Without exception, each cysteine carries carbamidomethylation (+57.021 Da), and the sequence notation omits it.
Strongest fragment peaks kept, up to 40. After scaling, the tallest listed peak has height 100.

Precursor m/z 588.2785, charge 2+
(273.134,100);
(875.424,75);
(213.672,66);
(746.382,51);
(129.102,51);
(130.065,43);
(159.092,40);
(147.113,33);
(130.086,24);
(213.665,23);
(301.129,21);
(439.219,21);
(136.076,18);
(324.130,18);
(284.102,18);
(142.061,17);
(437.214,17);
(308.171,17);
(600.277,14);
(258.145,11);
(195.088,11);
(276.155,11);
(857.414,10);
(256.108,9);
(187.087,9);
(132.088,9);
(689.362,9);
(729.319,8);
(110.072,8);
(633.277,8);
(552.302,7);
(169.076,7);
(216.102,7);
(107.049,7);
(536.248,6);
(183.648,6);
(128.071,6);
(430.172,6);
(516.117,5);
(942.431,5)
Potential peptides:
#1 NWEGHIYEK - 99%
PTMs: none | Theoretical neutral mass: 1174.5407 Da | Error: +1.5 ppm | Intensity explained: 69% | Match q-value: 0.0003 | Protein's organism: Synechocystis sp. | Residues whose order the peaks leave open: N1-W2
Fragment matches: {"y1": 147.11, "y2": 276.16, "y3": 439.22, "y4": 552.30, "y5": 689.36, "y6": 746.38, "y7": 875.42, "b2": 301.13, "b3": 430.17, "y1-H2O": 129.10, "y1-NH3": 130.09, "y2-H2O": 258.15, "y7-H2O": 857.41, "b2-NH3": 284.10, "a2": 273.13, "internal GH": 195.09, "internal GHI": 308.17, "internal EGH": 324.13, "internal EGHI": 437.21, "immonium H": 110.07, "immonium Y": 136.08, "immonium W": 159.09}

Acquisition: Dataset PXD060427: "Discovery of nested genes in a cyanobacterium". The sample derives from Synechocystis sp. PCC 6803. Conditions of this sample: strain: PCC 6803; material: cells; genotype: wild type with plasmid pVZ322S expressing Slr1079-3xFLAG; treatment: bait: Slr1079-3xFLAG; time: 24 h after rhamnose induction; medium: CD medium (high-density cultivation); extract: anti-FLAG co-immunoprecipitation eluate. Proteins were proteolysed with trypsin. Note that the instrument was Q Exactive HF. Where isotope peaks gave a fragment's charge, it was converted to its singly charged m/z.